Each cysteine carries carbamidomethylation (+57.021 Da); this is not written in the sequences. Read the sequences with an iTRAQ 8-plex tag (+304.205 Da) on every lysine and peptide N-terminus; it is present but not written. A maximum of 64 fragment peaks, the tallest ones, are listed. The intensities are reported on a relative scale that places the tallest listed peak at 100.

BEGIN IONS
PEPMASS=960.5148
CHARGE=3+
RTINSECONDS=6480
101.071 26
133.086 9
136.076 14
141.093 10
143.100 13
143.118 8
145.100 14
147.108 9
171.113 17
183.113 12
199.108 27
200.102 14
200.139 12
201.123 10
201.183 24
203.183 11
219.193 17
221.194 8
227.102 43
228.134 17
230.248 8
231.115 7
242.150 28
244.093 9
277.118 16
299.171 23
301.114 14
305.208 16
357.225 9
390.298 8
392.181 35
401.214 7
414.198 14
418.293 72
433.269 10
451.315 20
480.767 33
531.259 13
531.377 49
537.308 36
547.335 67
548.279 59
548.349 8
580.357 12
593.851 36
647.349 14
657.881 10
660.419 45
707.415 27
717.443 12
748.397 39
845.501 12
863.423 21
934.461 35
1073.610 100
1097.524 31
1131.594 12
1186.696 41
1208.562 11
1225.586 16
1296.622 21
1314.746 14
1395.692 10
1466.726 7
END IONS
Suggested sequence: LEIGQDLIQVAVAQYADTVRPEF - 99%
Modified residues: only the fixed ones; Calculated mass: 2878.5383 Da; Precursor mass error: -5.5 ppm; Bond coverage: 19 of 22; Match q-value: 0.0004; Organism: Homo sapiens; Order not shown by the fragments: D6-L7, P21-F23
Annotated peaks:
mz,ion
392.181,y3
548.279,y4
647.349,y5
748.397,y6
863.423,y7
934.461,y8
1097.524,y9
1225.586,y10
1296.622,y11
1395.692,y12
1466.726,y13
418.293,b1
547.335,b2
660.419,b3
717.443,b4
845.501,b5
1073.610,b7
1186.696,b8
1314.746,b9
277.118,y2-18
531.259,y4-17
1208.562,y10-17
390.298,a1
143.118,int(IG-28)
171.113,int(IG)
183.113,int(TV-18)
199.108,int(PE-28)
200.102,int(AQ)
200.139,int(QV-28)
201.123,int(TV)
227.102,int(PE)
228.134,int(QV)
242.150,int(IQ)
244.093,int(QD)
299.171,int(IGQ)
301.114,int(GQD)
357.225,int(TVR)
414.198,int(IGQD)
101.071,immonium Q
136.076,immonium Y

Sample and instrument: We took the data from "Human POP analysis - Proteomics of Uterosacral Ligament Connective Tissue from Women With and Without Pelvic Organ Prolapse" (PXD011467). Derived from Homo sapiens. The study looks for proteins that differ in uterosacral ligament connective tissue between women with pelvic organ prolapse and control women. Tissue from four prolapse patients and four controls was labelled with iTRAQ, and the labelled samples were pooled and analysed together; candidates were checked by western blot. The sample: material: uterosacral ligament connective tissue. The proteins were cleaved with trypsin. The data come from Q Exactive.